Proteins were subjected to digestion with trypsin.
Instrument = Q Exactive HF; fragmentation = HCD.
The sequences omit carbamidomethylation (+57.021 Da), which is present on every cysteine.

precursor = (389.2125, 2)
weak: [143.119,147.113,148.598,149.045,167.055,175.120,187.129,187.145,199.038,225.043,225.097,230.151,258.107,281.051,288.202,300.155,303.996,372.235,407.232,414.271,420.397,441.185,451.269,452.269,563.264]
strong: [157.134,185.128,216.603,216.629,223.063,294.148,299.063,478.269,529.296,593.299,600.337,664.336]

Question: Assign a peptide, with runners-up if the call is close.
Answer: IADAIM[+15.9949]K
Confidence: 99%

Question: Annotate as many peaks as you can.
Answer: y6 at 664.336, a2 at 157.134, y6-64 at 600.337, y5 at 593.299, y5-64 at 529.296, y2 at 294.148, b2 at 185.128, y4 at 478.269, y2-64 at 230.151, y4-64 at 414.271, b3 at 300.155, y1 at 147.113, y3 at 407.232, internal ADA at 258.107

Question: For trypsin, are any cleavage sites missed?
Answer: It has none.

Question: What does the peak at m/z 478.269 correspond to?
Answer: m/z 478.269 is due to y4, that is, the last 4 residues (AIMK), charge 1+.